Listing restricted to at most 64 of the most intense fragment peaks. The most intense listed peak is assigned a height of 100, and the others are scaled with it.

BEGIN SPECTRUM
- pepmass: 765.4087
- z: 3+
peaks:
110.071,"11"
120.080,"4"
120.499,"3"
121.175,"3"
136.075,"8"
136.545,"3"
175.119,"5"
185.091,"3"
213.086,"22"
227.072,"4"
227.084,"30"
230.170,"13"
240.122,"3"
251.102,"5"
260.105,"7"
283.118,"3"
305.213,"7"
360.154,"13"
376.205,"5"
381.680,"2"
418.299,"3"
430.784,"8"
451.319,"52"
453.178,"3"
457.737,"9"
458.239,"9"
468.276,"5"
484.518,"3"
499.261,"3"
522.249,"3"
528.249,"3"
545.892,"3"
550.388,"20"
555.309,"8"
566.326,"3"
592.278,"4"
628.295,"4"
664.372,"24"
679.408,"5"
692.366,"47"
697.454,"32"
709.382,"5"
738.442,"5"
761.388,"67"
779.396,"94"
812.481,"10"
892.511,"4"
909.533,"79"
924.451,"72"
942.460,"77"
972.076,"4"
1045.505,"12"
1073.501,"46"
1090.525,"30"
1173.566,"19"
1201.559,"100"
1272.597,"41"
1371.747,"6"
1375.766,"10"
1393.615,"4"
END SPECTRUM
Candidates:
#1 (+304.21)-YSHSYMQALPDFVK(+304.21) | 99%
Modified residues: a TMTpro tag on the N-terminus and a TMTpro tag on K14 | Formula: C94[13C]14H162N20[15N]4O28S | Precursor neutral mass: 2293.204 Da
Labelled peaks:
| m/z | ion |
|---|---|
| 1201.559 | b7 |
| 779.396 | b4 |
| 909.533 | y5 |
| 942.460 | b5 |
| 924.451 | b5-H2O |
| 761.388 | b4-H2O |
| 451.319 | y1 |
| 692.366 | b3 |
| 1073.501 | b6 |
| 1272.597 | b8 |
| 697.454 | y3 |
| 664.372 | a3 |
| 213.086 | int. PD |
| 550.388 | y2 |
| 1173.566 | a7 |
| 360.154 | int. PDF |
| 1045.505 | a6 |
| 110.071 | immonium H |
| 812.481 | y4 |
| 555.309 | b2 |
| 136.075 | immonium Y |
| 260.105 | int. MQ |
| 305.213 | intact tag |
| 251.102 | int. SY |
| 468.276 | b1 |
| 892.511 | y5-NH3 |
| 120.080 | immonium F |
| 592.278 | b7-H2O 2+ |
| 185.091 | int. PD-CO |
| 528.249 | b6-H2O 2+ |

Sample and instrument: Enzyme: trypsin. The mass spectrometer was Orbitrap Exploris 480. Fragment m/z values are singly charged equivalents where a charge could be assigned, and as recorded otherwise.